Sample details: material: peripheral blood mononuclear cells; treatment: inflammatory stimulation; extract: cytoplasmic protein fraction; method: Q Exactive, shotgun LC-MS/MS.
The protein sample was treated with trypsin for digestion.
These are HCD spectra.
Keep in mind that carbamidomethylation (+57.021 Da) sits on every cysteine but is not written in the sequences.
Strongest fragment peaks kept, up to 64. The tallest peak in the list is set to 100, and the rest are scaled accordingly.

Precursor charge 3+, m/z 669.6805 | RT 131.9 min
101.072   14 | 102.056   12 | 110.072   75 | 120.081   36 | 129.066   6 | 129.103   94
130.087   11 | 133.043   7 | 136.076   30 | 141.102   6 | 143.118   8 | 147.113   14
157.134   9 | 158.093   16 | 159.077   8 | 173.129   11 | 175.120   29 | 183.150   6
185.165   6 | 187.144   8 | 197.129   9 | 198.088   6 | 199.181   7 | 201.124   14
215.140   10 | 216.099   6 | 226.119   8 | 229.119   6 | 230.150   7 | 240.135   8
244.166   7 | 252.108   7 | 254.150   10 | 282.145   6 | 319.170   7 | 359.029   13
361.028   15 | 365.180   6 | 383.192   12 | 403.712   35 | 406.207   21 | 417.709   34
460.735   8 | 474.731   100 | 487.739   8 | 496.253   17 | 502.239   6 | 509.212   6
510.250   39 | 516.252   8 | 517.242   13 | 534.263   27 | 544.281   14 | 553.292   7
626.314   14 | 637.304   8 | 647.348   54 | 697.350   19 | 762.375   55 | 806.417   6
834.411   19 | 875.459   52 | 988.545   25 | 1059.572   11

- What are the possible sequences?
  (pyro)-QGLTKDAHNALLDIQSSGR
Chance of being right: 99%

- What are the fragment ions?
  {"474.731": "b9++", "110.072": "imm(H)", "762.375": "y7", "647.348": "y6", "875.459": "y8", "510.250": "b10++", "417.709": "b8++", "175.120": "y1", "534.263": "y5", "988.545": "y9", "406.207": "y4", "697.350": "b7", "834.411": "b8", "158.093": "y1-NH3", "201.124": "internal LD-CO", "101.072": "imm(Q)", "626.314": "b6", "517.242": "y5-NH3", "383.192": "b4", "1059.572": "y10", "254.150": "a3", "215.140": "internal LT", "197.129": "internal LT-H2O", "187.144": "internal LT-CO", "516.252": "y5-H2O", "230.150": "internal TK", "319.170": "y3", "252.108": "internal HN", "365.180": "b4-H2O", "198.088": "internal QS-H2O", "282.145": "b3", "229.119": "internal LD", "216.099": "internal QS", "806.417": "a8"}

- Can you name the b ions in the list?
  b3, b4, b6, b7, b8, b9 and b10.

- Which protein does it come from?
  Eukaryotic translation initiation factor 3 subunit C-like protein (EIF3CL, B5ME19), residues 624 to 642; the same sequence is also encoded elsewhere (other genes: 1).

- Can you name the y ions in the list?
  y1, y3, y4, y5, y6, y7, y8, y9 and y10.

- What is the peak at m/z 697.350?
  m/z: 697.350 | Ion: b7 | Description: the first 7 residues (QGLTKDA), charge 1+